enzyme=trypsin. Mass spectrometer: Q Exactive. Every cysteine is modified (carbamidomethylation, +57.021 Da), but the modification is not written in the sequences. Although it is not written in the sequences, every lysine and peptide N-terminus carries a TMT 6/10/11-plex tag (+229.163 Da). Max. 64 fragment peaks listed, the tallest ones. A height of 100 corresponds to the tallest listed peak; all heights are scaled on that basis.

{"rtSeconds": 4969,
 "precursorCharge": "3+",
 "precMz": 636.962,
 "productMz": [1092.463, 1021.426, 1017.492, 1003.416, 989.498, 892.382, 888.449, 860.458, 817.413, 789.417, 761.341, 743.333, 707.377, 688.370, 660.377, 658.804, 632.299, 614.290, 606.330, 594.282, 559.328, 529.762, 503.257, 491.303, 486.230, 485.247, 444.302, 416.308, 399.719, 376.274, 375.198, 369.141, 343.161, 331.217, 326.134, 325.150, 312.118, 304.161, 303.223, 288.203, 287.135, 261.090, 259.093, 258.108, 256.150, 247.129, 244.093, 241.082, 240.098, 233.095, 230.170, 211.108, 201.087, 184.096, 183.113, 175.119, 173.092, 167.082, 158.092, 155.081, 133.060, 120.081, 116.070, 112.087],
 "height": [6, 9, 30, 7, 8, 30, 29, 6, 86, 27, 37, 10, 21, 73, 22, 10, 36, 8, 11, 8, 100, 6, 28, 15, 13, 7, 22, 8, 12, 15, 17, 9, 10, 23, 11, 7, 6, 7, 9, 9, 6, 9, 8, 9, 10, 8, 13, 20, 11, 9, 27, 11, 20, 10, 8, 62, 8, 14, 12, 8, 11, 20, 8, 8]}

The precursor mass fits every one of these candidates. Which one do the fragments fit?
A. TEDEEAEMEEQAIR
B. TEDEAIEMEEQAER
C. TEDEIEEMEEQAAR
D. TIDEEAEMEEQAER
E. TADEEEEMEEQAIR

Answer: D (TIDEEAEMEEQAER). Matched b and y fragment ions: 3 for A, 11 for B, 4 for C, 16 for D and 3 for E.

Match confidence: high, 99%
Annotation: 112.087 imm. R-NH3; 158.092 y1-NH3; 173.092 internal EA-CO; 175.119 y1; 201.087 internal EA; 230.170 whole tag; 233.095 internal EM-CO; 240.098 internal EQ-H2O; 241.082 internal EE-H2O; 258.108 internal EQ; 259.093 internal EE; 261.090 internal EM; 287.135 y2-NH3; 303.223 a1; 304.161 y2; 331.217 b1; 375.198 y3; 416.308 a2; 444.302 b2; 485.247 y4-H2O; 486.230 y4-NH3; 503.257 y4; 559.328 b3; 614.290 y5-H2O; 632.299 y5; 660.377 a4; 688.370 b4; 743.333 y6-H2O; 761.341 y6; 789.417 a5; 817.413 b5; 860.458 a6; 888.449 b6; 892.382 y7; 989.498 a7; 1003.416 y8-H2O; 1017.492 b7; 1021.426 y8; 1092.463 y9